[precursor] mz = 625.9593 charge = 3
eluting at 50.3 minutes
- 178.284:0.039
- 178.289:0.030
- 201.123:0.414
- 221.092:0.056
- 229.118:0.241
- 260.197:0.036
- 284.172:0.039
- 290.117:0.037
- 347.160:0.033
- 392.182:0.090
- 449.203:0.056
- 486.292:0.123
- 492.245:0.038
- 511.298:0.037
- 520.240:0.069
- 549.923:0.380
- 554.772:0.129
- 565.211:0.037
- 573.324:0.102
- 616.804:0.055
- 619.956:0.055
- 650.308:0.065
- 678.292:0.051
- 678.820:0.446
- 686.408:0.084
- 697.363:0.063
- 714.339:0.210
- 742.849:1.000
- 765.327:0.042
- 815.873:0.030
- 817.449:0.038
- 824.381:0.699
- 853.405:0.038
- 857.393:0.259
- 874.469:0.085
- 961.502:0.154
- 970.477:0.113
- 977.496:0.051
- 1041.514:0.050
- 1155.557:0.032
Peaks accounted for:
y2 +HK	284.172
y4 +VQ	511.298
y6 +AD	697.363
y7 +C(cam)	857.393
y8 +I	970.477
y9 +A	1041.514
y10 +N	1155.557
y12²⁺ +GS	650.308
y13²⁺ +G	678.820
y14²⁺ +A	714.339
y15²⁺ +G	742.849
y16²⁺ +Y	824.381
y16³⁺	549.923
b2 +DL	229.118
b3 +Y	392.182
b4 +G	449.203
b5 +A	520.240
y16-NH3²⁺	815.873
a2	201.123
a5	492.245
prec-H2O³⁺	619.956
int. YG	221.092
Candidate: DLYGAGGSNAIC(cam)ADVQHK (confidence 99%)
Modifications: carbamidomethylation on C12
Calculated mass: 1874.8581 Da
Error: -1.1 ppm
Bond coverage: 12 of 17
Protein match: HTH-type transcriptional regulator RpiR (rpiR, P0ACS7)
Protein's organism: Escherichia coli

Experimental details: The origin of the sample is Escherichia coli. Experimental condition: fraction: peptide SEC fraction 11. Digestion was done with trypsin. Instrument for these spectra: Orbitrap Fusion Lumos.